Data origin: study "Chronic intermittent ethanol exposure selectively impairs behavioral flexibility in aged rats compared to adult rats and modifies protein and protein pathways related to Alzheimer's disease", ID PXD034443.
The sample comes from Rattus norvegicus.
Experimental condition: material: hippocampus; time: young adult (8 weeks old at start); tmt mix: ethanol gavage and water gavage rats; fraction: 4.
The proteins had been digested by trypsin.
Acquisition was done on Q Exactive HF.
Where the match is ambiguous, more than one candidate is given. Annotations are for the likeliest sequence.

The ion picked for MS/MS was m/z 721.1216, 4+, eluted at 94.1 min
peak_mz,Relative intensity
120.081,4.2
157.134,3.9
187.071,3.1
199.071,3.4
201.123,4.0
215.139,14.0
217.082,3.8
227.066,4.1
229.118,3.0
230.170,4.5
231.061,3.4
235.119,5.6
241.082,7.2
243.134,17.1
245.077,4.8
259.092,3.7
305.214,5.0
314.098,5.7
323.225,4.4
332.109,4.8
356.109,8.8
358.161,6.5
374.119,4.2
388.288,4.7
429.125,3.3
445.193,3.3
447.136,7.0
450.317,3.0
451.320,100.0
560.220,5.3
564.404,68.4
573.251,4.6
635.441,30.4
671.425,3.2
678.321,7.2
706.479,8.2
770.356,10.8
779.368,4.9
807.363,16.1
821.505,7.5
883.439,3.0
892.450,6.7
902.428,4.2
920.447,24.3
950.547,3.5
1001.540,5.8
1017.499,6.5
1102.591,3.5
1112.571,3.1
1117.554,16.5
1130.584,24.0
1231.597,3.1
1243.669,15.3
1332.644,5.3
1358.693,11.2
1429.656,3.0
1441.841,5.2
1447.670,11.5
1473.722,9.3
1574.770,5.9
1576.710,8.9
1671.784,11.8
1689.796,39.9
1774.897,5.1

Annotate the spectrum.
187.071	int DA
199.071	int DT-H2O
201.123	int ID-CO
215.139	a2
217.082	int DT
227.066	int ED-H2O
229.118	int ID
231.061	int DD
235.119	int PH
241.082	int EE-H2O
243.134	b2
245.077	int ED
259.092	int EE
305.214	intact tag
314.098	int EDS-H2O
332.109	int EDS
356.109	int EED-H2O
358.161	b3
374.119	int EED
445.193	b4
447.136	int DDTD
451.320	y1
564.404	y2
573.251	b5
635.441	y3
671.425	int PHIPLI
706.479	y4
779.368	b14-NH3++
807.363	b7
821.505	y5
892.450	a8
902.428	b8-H2O
920.447	b8
950.547	y6
1017.499	b9
1102.591	a10
1112.571	b10-H2O
1130.584	b10
1243.669	b11
1358.693	b12
1473.722	b13
1574.770	b14
1671.784	b15-H2O
1689.796	b15

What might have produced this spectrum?
IEDSQPHIPLIDDTDLEEDAALK(+304.21) - very high, 99%